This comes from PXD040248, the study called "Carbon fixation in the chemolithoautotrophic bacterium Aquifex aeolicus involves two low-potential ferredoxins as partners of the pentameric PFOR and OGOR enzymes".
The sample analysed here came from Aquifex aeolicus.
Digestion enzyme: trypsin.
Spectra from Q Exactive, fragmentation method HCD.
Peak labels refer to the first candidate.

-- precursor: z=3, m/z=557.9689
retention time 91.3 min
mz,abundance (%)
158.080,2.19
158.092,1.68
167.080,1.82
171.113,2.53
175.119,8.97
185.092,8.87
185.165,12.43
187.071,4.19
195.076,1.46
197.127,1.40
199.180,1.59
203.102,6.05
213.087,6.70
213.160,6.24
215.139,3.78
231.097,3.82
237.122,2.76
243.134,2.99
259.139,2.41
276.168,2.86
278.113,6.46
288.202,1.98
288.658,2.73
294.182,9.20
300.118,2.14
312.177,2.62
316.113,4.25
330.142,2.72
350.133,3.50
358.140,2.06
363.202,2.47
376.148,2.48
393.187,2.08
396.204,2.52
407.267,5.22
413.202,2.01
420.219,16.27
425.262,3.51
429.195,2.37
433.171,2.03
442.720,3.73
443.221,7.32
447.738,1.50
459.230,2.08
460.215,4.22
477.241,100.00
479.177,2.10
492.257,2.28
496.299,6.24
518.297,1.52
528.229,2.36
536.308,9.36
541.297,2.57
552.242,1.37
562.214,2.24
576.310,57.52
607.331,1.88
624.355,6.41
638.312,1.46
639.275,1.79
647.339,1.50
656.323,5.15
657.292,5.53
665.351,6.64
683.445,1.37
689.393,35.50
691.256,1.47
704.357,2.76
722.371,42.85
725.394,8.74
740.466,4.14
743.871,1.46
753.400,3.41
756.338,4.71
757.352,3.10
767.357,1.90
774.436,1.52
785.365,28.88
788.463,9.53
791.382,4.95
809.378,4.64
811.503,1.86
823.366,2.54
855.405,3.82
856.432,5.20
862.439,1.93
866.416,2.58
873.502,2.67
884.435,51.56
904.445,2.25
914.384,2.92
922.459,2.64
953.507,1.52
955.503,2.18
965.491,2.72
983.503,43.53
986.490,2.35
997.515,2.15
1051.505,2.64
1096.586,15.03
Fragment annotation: 175.119 -> y1 +R | 276.168 -> y2 +T | 363.202 -> y3 +S | 420.219 -> y4 +G | 477.241 -> y5 +G | 576.310 -> y6 +V | 288.658 -> y6^2 | 689.393 -> y7 +L | 788.463 -> y8 +V | 541.297 -> b5 | 656.323 -> b6 +D | 785.365 -> b7 +E | 393.187 -> b7^2 | 884.435 -> b8 +V | 442.720 -> b8^2 | 983.503 -> b9 +V | 492.257 -> b9^2 | 1096.586 -> b10 +L | 158.092 -> y1-NH3 | 259.139 -> y2-NH3 | 459.230 -> y5-H2O | 460.215 -> y5-NH3 | 638.312 -> b6-H2O | 767.357 -> b7-H2O | 965.491 -> b9-H2O | 955.503 -> a9 | 167.080 -> int PS-H2O | 185.092 -> int PS | 185.165 -> int VL-CO | 213.160 -> int VL | 300.118 -> int PSD | 413.202 -> int PSDI | 528.229 -> int PSDID
Leading candidate: KPSDIDEVVLVGGSTR
Confidence: 99%
Modifications: none; Share of listed intensity explained: 62%; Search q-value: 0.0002; From protein: Chaperone protein DnaK (dnaK, O67118); Species: Aquifex aeolicus; Termini: one end was not made by the enzyme; Residues the ladder does not order: K1-I5